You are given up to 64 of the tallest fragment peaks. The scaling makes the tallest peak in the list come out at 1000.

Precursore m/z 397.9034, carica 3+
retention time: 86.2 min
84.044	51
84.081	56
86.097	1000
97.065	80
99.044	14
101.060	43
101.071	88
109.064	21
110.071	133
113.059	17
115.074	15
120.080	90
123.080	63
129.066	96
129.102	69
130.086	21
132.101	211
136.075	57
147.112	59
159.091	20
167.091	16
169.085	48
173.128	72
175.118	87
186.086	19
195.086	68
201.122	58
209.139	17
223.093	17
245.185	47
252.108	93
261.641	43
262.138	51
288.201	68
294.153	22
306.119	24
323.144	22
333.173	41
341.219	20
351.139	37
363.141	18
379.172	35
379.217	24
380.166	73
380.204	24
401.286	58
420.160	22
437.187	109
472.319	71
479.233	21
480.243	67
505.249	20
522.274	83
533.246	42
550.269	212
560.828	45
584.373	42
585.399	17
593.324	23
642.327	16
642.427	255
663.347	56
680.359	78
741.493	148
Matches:
* AGQGHVGLALLR - 99%
Calculated mass: 1190.6884 Da
Error: -0.0 ppm
Cleavages seen: 9 of 11
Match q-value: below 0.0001
Protein: Iron-sulfur cluster assembly factor IBA57, mitochondrial (Iba57, Q8CAK1)
Protein positions: 314-325
Organism: Mus musculus
Precursor neutral mass: 1190.688 Da
Stretches of unproven order: Q3-H5
Peaks accounted for: 175.118 (y1), 288.201 (y2), 401.286 (y3), 472.319 (y4), 585.399 (y5), 642.427 (y6), 741.493 (y7), 560.828 (y11++), 129.066 (b2), 550.269 (b6), 533.246 (b6-NH3), 101.071 (a2), 522.274 (a6), 167.091 (int(GH-CO)), 186.086 (int(GQ)), 195.086 (int(GH)), 294.153 (int(GHV)), 323.144 (int(QGH)), 341.219 (int(VGLA)), 380.166 (int(GQGH)), 84.044 (Imm-Q-NH3), 86.097 (Imm-L/I), 110.071 (Imm-H)

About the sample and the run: Sample from Mus musculus. Proteolysis: trypsin. Spectra were acquired by HCD fragmentation; the instrument was Q Exactive.